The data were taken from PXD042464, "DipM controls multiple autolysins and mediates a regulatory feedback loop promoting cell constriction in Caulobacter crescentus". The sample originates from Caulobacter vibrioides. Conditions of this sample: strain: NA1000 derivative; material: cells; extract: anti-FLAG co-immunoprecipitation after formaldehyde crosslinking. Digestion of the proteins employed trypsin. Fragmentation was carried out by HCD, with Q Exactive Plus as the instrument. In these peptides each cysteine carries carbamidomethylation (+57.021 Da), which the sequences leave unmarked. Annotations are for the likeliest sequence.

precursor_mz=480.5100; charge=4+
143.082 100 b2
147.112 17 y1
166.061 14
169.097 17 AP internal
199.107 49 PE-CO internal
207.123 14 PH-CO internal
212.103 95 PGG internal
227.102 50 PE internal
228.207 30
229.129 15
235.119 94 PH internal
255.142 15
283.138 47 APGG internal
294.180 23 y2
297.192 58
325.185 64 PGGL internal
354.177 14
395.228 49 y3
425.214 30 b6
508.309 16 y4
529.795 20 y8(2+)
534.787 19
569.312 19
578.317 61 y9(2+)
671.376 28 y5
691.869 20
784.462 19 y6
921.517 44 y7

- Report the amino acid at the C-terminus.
  Lysine, written K.

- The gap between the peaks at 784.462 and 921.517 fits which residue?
  The difference is 137.055, which corresponds to histidine (H), residue mass 137.059.

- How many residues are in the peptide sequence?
  18 residues in total.

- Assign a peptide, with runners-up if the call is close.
  AAAPGGLPEPHHLYITFK
P(correct): 0.99

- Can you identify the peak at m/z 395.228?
  m/z 395.228 represents y3, namely the last 3 residues (TFK), charge 1+.

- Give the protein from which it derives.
  Adapter for ClpXP proteolysis of tmRNA-tagged proteins SspB (sspB, A0A0H3C8F2), residues 32 to 49.

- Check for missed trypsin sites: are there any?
  None.